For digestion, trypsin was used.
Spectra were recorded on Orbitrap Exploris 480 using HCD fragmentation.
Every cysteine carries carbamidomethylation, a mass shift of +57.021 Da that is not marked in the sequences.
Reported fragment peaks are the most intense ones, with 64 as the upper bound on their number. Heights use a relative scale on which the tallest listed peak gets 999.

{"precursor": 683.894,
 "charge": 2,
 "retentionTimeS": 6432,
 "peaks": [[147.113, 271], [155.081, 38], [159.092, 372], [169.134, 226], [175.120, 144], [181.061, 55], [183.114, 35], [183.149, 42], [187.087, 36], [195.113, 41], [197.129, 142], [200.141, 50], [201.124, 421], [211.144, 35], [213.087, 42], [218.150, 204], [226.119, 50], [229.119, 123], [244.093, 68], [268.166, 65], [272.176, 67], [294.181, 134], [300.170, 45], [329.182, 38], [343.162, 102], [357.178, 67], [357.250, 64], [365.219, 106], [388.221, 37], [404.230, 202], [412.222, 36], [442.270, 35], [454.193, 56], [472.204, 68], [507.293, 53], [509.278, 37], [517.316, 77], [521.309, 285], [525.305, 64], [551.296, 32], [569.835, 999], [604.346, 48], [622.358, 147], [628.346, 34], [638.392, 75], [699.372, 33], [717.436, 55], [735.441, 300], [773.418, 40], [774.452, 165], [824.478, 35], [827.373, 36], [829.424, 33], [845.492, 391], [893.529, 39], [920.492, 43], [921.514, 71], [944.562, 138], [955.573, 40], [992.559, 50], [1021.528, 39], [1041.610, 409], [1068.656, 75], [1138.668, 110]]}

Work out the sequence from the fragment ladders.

The 2+ precursor ion, m/z 683.894, has neutral mass 1365.773 Da.

Here is the y series, read from the C-terminus and starting from water plus a proton (19.018):
y1 147.113: +128.095 = K
y2 218.150: +71.037 = A
y3 404.230: +186.080 = W
y4 517.316: +113.086 = L/I
y6 717.436: +200.120 = possibly L/I + S, or T + V (order not shown)
y7 774.452: +57.016 = G
y8 845.492: +71.040 = A
y9 944.562: +99.070 = V
y10 1041.610: +97.048 = P
y11 1138.668: +97.058 = P
How far from the last y ion to MH+? 228.11 = possibly D + L/I, or E + V, or M + P (order not shown)

Reading, N- to C-terminus: (228.11 Da)PPVAG(200.120 Da)LWAK (unresolved stretches are given as masses). Leu and Ile weigh the same, so both are written L.

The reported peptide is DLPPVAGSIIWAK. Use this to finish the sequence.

DL weighs 228.111, for the gap of 228.11.
SI weighs 200.116, for the gap of 200.120.
Total: 1365.766 Da calculated, 1365.773 Da from the precursor.

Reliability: 98%
Assignments:
147.113 → y1
159.092 → imm(W)
169.134 → int. PV-CO
183.149 → int. LP-CO
195.113 → int. PP
197.129 → int. PV
200.141 → y2-H2O
201.124 → a2
211.144 → int. LP
218.150 → y2
229.119 → b2
268.166 → int. PVA
272.176 → int. IW-CO
294.181 → int. PPV
300.170 → int. IW
329.182 → int. AGSI
365.219 → int. PPVA
404.230 → y3
412.222 → int. PVAGS
517.316 → y4
521.309 → y10^2
525.305 → int. PVAGSI
569.835 → y11^2
717.436 → y6
774.452 → y7
845.492 → y8
944.562 → y9
1041.610 → y10
1138.668 → y11